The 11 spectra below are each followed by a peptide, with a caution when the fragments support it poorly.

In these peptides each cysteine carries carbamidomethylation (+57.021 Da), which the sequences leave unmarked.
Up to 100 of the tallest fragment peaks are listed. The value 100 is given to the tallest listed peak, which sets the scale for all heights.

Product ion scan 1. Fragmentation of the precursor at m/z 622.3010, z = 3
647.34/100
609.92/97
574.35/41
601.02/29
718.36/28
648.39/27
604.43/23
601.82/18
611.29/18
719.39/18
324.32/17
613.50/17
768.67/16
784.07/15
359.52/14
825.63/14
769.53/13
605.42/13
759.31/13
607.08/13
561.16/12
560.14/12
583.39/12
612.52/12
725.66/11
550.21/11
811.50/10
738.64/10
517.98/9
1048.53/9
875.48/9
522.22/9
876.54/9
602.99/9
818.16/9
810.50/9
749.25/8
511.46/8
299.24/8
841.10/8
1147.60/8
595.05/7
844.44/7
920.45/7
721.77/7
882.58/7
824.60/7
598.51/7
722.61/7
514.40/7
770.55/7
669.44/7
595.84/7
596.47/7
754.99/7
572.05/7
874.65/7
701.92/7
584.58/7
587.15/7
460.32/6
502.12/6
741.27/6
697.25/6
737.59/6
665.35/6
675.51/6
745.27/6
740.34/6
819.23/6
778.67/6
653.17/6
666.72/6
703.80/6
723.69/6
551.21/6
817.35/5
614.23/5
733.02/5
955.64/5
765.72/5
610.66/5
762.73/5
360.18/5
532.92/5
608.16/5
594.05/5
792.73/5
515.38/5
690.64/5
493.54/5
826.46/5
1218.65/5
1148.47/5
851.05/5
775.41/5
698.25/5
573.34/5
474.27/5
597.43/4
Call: unidentified
Neutral mass: 1863.881 Da

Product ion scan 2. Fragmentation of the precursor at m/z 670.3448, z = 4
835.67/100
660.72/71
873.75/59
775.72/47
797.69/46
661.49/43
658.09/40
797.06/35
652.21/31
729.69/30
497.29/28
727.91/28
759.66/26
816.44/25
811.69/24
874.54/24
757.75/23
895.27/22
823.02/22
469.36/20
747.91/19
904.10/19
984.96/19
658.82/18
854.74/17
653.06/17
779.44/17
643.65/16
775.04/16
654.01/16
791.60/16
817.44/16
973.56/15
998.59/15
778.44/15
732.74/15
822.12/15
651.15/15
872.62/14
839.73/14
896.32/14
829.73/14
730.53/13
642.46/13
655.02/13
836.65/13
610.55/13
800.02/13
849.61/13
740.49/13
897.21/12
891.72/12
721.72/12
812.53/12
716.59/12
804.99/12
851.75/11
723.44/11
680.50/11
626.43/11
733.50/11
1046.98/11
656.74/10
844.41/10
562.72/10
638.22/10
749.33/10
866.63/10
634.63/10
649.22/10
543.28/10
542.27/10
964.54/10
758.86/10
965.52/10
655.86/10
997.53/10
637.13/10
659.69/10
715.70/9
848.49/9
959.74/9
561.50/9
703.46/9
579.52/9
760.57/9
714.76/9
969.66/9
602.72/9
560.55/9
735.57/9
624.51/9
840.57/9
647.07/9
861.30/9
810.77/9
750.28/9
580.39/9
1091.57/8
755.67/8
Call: no confident match
Neutral mass: 2677.350 Da

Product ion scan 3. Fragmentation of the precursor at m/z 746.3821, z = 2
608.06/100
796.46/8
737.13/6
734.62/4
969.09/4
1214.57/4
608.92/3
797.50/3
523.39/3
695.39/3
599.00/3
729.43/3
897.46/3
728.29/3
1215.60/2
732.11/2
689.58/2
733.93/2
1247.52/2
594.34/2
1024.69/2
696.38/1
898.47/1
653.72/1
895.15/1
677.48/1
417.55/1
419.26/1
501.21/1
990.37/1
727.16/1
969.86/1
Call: IYPGYTPPTPQEK via the M+1 peak
Assignment confidence: probable, 90%
Modified residues: none | Formula: C70H103N15O21 | Backbone bonds with an ion: 4 of 12 | Neutral mass: 1490.750 Da (M+1 peak) | Order not shown by the fragments: I1-Y2, P3-Y5, P7-Q11, E12-K13
Peak labels: {"608.06": "y11++", "796.46": "y7", "737.13": "precursor-H2O++", "1214.57": "y11", "797.50": "y7 iso1", "695.39": "b6", "599.00": "y11-H2O++", "897.46": "y8", "1215.60": "b11", "594.34": "b5", "696.38": "b6 iso1", "898.47": "y8 iso1"}

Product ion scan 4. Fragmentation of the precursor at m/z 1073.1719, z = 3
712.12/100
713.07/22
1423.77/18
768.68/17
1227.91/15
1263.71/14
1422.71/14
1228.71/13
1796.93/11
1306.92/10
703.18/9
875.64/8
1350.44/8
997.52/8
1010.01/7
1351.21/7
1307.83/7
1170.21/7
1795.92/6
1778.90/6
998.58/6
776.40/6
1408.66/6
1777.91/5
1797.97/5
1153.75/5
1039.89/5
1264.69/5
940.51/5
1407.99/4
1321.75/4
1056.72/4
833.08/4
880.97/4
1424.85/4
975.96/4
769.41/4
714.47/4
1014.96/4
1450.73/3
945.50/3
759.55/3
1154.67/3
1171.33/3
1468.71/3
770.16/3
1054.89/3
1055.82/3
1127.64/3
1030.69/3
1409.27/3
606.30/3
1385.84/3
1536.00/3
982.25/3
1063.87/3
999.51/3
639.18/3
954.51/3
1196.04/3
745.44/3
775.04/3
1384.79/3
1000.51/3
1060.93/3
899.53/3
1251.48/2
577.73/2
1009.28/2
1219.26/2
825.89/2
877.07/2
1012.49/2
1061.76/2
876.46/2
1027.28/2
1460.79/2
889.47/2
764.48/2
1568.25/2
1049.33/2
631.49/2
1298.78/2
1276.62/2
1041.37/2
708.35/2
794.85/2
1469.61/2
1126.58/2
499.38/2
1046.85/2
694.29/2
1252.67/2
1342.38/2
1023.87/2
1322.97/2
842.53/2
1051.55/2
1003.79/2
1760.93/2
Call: unassigned
Neutral mass: 3216.494 Da

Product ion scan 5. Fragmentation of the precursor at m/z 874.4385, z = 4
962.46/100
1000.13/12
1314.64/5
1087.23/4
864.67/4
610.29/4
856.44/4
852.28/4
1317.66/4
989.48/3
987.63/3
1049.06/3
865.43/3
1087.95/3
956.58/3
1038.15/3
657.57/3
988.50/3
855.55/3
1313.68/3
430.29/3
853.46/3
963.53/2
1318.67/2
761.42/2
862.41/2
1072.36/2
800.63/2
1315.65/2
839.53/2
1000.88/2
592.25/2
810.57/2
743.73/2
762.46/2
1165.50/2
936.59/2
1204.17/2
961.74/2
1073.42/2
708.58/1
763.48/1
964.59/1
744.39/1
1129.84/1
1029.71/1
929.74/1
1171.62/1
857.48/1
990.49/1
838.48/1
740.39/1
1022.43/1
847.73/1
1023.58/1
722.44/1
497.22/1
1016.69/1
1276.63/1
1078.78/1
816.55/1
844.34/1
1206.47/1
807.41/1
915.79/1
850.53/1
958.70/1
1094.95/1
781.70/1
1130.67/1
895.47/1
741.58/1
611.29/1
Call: no reliable match
Neutral mass: 3493.725 Da

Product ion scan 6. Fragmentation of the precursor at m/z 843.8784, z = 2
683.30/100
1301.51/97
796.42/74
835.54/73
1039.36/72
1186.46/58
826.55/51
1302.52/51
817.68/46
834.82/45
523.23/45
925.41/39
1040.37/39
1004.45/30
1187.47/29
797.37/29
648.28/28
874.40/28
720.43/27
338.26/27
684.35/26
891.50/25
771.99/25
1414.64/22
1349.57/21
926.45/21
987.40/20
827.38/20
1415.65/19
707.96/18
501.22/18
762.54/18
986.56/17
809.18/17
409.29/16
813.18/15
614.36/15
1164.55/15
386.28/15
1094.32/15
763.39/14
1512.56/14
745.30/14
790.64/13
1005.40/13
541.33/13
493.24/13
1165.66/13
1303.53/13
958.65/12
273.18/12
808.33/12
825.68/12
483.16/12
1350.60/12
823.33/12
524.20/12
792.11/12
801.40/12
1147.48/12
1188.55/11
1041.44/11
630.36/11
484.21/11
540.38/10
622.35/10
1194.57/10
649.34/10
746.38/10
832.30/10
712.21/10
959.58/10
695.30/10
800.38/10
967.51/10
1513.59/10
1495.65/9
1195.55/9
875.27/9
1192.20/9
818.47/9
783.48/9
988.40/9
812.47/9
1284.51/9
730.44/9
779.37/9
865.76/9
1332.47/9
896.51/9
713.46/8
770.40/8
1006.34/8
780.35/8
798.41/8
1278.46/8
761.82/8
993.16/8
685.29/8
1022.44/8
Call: no reliable match
Neutral mass: 1685.742 Da

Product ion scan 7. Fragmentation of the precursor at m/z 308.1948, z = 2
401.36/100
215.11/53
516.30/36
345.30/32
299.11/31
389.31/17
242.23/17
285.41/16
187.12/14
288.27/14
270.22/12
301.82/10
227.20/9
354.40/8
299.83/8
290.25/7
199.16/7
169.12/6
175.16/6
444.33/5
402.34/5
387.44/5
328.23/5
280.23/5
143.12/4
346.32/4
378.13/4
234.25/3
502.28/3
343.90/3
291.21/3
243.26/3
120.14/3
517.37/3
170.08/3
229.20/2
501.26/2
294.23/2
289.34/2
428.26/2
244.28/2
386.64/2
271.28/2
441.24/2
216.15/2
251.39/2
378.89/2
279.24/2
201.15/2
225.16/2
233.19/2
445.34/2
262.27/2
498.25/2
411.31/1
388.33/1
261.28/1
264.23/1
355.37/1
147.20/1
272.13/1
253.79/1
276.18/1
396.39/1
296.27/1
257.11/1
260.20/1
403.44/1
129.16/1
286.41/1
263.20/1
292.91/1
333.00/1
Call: unidentified
Neutral mass: 614.375 Da

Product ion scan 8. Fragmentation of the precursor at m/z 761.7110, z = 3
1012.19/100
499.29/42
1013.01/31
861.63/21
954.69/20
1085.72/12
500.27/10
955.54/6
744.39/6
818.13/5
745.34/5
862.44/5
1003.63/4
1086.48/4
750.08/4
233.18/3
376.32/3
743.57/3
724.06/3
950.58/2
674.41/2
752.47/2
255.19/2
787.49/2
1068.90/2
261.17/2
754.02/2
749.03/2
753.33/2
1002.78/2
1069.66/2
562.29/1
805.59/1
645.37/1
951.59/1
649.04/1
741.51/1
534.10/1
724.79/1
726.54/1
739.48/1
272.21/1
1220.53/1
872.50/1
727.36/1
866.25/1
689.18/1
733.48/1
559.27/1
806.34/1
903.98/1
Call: LFDWSEEYVIENISADKPK
Assignment confidence: confident, 99%
Modified residues: none | Formula: C105H155N23O34 | Backbone bonds with an ion: 5 of 18 | Neutral mass: 2282.111 Da | Order not shown by the fragments: E6-K19
Peak labels: {"1012.19": "y17++", "861.63": "y15++", "954.69": "y16++", "1085.72": "y18++", "744.39": "y13-H2O++", "818.13": "y14++", "233.18": "a2", "376.32": "b3", "724.06": "y18+++"}

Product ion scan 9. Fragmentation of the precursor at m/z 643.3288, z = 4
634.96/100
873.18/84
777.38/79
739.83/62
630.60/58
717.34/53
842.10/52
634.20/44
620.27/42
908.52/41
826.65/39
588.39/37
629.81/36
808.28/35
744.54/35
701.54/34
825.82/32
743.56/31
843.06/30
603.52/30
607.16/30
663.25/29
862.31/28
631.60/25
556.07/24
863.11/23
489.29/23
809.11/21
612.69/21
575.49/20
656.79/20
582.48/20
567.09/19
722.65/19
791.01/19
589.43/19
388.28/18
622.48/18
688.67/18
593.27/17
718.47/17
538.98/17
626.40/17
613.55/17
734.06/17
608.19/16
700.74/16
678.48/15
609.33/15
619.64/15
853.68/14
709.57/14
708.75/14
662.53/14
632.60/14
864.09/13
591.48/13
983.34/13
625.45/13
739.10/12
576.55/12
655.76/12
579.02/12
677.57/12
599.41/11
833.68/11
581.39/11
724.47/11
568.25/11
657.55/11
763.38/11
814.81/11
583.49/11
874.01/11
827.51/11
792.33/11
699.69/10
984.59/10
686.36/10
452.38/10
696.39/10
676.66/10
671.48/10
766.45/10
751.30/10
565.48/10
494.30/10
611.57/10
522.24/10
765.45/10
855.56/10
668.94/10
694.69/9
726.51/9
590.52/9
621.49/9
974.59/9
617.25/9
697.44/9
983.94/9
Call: unassigned
Neutral mass: 2569.286 Da

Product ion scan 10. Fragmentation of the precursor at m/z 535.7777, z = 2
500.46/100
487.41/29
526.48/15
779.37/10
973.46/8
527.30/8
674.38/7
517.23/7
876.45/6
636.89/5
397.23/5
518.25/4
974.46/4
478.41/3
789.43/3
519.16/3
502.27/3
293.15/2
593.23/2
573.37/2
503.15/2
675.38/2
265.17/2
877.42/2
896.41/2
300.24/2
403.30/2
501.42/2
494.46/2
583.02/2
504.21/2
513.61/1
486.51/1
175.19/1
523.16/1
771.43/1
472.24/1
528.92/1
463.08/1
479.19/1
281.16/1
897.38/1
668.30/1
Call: YKWDRFR
Assignment confidence: possible, 40%
Also possible: PDSPEEIKR, unlikely, 10%; another sequence or form, possible, 50%
The evidence is split between these peptides.
Neutral mass: 1069.541 Da
Peak labels (first sequence): {"526.48": "precursor-H2O++", "779.37": "y5", "896.41": "b6", "897.38": "b6 iso1"}

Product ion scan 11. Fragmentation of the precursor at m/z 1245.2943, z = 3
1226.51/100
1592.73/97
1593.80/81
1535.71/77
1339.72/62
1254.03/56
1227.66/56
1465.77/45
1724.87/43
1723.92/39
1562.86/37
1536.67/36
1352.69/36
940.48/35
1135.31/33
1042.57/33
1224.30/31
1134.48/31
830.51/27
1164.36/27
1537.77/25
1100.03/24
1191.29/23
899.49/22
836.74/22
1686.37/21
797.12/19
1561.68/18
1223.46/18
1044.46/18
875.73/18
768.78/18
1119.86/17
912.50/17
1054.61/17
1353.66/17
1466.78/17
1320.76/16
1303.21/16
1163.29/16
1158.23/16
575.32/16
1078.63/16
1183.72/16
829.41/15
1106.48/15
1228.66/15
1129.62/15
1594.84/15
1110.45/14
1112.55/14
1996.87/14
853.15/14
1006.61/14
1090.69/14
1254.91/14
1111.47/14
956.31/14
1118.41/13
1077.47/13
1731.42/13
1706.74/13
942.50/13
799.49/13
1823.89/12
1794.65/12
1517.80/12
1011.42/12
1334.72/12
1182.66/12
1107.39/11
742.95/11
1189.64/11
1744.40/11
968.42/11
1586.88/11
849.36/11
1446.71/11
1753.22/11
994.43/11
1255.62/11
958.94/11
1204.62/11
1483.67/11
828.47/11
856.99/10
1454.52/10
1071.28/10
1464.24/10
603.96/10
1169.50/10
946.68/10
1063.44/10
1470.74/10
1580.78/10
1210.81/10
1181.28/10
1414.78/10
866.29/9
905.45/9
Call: not identified
Neutral mass: 3732.861 Da

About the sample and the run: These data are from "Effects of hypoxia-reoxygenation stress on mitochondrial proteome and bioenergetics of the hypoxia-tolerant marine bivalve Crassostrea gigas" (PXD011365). Source species: Magallana gigas. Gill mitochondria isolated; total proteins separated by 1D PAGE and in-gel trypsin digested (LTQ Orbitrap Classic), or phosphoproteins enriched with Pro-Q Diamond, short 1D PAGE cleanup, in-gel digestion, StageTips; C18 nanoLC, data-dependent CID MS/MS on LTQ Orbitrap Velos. The enzyme used for digestion was trypsin. Fragment m/z values are accurate only to about 0.5.